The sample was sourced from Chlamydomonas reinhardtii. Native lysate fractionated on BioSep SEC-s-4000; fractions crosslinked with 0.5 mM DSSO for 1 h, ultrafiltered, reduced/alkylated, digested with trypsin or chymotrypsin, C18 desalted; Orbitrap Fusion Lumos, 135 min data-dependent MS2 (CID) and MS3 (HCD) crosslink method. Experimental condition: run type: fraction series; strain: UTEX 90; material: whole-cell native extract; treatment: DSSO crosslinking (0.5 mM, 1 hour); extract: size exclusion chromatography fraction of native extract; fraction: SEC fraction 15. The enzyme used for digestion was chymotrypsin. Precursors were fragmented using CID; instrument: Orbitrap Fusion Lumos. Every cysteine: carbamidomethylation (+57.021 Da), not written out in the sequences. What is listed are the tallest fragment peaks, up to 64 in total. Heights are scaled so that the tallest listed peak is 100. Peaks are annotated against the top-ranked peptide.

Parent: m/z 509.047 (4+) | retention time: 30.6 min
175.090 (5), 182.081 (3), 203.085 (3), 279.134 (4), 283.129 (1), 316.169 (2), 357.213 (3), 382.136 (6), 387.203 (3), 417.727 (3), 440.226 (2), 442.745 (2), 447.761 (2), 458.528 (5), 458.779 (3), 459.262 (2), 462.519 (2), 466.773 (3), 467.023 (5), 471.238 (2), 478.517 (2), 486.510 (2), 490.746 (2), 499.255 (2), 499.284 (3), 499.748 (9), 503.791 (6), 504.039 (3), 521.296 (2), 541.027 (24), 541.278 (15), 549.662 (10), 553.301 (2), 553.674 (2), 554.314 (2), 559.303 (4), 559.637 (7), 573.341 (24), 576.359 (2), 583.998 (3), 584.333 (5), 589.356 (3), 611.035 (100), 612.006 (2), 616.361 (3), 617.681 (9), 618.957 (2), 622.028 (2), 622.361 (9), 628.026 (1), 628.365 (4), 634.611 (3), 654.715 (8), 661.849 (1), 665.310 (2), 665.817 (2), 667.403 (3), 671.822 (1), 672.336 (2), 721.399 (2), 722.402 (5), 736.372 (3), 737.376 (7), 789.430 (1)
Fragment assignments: a2 at 175.09; b2 at 203.09; b3 at 316.17; int. GVVT at 357.21; b4 at 387.20; y18++++ at 458.53; y18++++ iso1 at 458.78; y16+++ at 549.66; y17+++ at 573.34; y11++ at 589.36; y18+++ at 611.04; y19+++ at 654.72; y13++ at 667.40
Putative peptide: AMIAGQKGVVTRSKKAIAGF
Confidence: high
PTMs: none | Intensity explained: 47% | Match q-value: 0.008 | From protein: Large ribosomal subunit protein uL5c (rpl5, Q8HTL1) | Organism: Chlamydomonas reinhardtii | Neutral mass: 2032.159 Da | Stretches of unproven order: G5-K7, G8-V9, V10-F20